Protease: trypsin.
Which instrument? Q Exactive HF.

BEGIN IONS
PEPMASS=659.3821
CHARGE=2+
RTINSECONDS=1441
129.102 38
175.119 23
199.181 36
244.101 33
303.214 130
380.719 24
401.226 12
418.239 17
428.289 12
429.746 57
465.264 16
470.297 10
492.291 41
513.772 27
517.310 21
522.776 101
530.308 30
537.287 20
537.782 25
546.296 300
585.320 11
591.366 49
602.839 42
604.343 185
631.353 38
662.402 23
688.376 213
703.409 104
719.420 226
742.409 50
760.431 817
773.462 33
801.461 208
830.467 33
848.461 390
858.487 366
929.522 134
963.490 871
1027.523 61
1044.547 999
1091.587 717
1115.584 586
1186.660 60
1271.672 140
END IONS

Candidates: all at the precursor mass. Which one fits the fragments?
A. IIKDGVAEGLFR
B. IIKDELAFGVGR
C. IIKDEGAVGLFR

Answer: C, IIKDEGAVGLFR.

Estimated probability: 0.99
Peak identities: [(175.119, "y1"), (199.181, "a2"), (470.297, "b4"), (492.291, "y4"), (537.287, "y10-H2O++"), (537.782, "y10-NH3++"), (546.296, "y10++"), (591.366, "y5"), (602.839, "y11++"), (662.402, "y6"), (719.420, "y7"), (848.461, "y8"), (963.490, "y9"), (1091.587, "y10"), (1186.660, "y11-H2O")]